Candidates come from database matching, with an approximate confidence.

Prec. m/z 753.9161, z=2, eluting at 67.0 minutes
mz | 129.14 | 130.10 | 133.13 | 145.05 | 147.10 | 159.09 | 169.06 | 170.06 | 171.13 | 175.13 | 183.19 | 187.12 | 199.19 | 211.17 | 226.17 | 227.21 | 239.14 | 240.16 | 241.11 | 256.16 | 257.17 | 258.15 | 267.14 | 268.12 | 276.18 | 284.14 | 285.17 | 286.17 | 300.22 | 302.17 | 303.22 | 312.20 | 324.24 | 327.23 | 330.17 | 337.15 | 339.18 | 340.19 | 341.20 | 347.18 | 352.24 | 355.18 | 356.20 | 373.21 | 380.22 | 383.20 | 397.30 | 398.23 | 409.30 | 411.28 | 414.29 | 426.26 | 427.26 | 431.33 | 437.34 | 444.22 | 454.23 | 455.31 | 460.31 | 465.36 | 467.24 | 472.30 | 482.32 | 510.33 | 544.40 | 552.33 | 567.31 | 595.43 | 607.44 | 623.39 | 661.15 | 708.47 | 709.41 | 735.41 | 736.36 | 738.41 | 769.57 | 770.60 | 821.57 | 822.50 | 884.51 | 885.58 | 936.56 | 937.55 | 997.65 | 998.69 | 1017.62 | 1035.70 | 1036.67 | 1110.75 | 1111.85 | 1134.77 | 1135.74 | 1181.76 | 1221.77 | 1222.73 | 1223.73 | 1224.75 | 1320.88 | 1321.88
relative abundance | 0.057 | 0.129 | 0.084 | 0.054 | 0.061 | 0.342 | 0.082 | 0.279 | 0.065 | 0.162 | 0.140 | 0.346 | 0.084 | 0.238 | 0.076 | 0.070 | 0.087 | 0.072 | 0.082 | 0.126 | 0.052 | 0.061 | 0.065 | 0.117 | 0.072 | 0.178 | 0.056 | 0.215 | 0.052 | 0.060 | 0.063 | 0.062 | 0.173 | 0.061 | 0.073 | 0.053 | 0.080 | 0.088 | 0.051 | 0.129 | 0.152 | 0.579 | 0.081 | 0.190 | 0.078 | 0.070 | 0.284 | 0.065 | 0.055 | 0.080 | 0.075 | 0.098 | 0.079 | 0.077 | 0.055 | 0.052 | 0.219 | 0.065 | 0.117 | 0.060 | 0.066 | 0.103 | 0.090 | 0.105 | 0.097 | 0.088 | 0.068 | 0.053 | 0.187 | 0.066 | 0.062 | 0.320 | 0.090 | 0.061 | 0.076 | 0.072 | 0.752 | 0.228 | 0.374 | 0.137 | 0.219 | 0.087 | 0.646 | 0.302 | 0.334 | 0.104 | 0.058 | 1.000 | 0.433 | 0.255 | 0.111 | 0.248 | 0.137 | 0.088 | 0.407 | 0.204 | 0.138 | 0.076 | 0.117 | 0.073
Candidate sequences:
#1 ADVSVVDLTFIATR: high
Theoretical neutral mass: 1505.8090 Da
Precursor mass error: +5.8 ppm
Intensity explained: 51%
Cleavages seen: 12 of 13
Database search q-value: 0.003
Precursor neutral mass: 1505.818 Da
Residues the ladder does not order: A1-D2
Fragment matches: 175.13 y1 | 276.18 y2 | 347.18 y3 | 460.31 y4 | 607.44 y5 | 708.47 y6 | 821.57 y7 | 411.28 y7++ | 936.56 y8 | 1035.70 y9 | 1134.77 y10 | 1221.77 y11 | 1320.88 y12 | 187.12 b2 | 286.17 b3 | 373.21 b4 | 472.30 b5 | 330.17 y3-NH3 | 1017.62 y9-H2O | 169.06 b2-H2O | 268.12 b3-H2O | 355.18 b4-H2O | 454.23 b5-H2O | 159.09 a2 | 444.22 a5 | 356.20 b4-H2O 13C | 709.41 y6 13C | 822.50 y7 13C | 937.55 y8 13C | 1036.67 y9 13C | 1135.74 y10 13C | 1222.73 y11 13C | 1321.88 y12 13C

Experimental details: Source species: Trypanosoma brucei. Recorded for this sample: strain: procyclic form 29-13; material: mitochondrial extract; extract: streptavidin pulldown of biotinylated proteins; genotype: RESC8-TurboID, RESC14 RNAi. Cleaved with trypsin. How were the spectra acquired? On Orbitrap Fusion Lumos, using HCD. Fragment tolerance: 0.5 m/z.